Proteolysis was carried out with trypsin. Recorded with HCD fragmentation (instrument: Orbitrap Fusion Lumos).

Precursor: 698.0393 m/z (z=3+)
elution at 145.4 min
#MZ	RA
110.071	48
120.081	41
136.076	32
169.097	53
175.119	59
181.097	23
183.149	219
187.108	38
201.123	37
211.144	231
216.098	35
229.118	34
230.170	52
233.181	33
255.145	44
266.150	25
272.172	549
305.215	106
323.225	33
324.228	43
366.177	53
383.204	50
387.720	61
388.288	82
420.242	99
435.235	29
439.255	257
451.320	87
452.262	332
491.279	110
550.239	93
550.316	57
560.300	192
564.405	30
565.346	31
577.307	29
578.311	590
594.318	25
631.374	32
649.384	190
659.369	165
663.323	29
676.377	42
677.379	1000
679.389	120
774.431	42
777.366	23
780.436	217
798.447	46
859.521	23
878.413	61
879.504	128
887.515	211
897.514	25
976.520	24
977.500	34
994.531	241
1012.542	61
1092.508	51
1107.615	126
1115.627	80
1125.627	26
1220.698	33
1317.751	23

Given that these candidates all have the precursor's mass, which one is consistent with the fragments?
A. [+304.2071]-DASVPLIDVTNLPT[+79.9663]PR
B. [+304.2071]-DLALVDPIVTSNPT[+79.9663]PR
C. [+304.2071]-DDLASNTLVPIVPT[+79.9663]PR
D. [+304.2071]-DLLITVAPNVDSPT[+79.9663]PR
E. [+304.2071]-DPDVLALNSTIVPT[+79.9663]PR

[+304.2071]-DASVPLIDVTNLPT[+79.9663]PR, candidate A. The counts of b and y ions that match are 14 for A, 4 for B, 4 for C, 4 for D and 4 for E.

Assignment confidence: 99%
Fragment ions:
| m/z | ion |
|---|---|
| 169.10 | internal SV-H2O |
| 175.12 | y(1)+ |
| 183.15 | internal PL-CO |
| 187.11 | internal SV |
| 201.12 | internal VT |
| 211.14 | internal PL |
| 216.10 | internal TN |
| 229.12 | internal ID |
| 255.15 | y(2)-NH3+ |
| 272.17 | y(2)+ |
| 305.22 | intact tag |
| 324.23 | internal PLI |
| 420.24 | b(1)+ |
| 439.26 | internal PLID |
| 452.26 | y(4)-H3PO4+ |
| 491.28 | b(2)+ |
| 550.24 | y(4)+ |
| 550.32 | a(3)+ |
| 560.30 | b(3)-H2O+ |
| 565.35 | y(5)-H3PO4+ |
| 578.31 | b(3)+ |
| 649.38 | a(4)+ |
| 659.37 | b(4)-H2O+ |
| 663.32 | y(5)+ |
| 677.38 | b(4)+ |
| 679.39 | y(6)-H3PO4+ |
| 774.43 | b(5)+ |
| 777.37 | y(6)+ |
| 780.44 | y(7)-H3PO4+ |
| 859.52 | a(6)+ |
| 878.41 | y(7)+ |
| 879.50 | y(8)-H3PO4+ |
| 887.52 | b(6)+ |
| 994.53 | y(9)-H3PO4+ |
| 1092.51 | y(9)+ |
| 1107.62 | y(10)-H3PO4+ |
| 1115.63 | b(8)+ |
| 1220.70 | y(11)-H3PO4+ |
| 1317.75 | y(12)-H3PO4+ |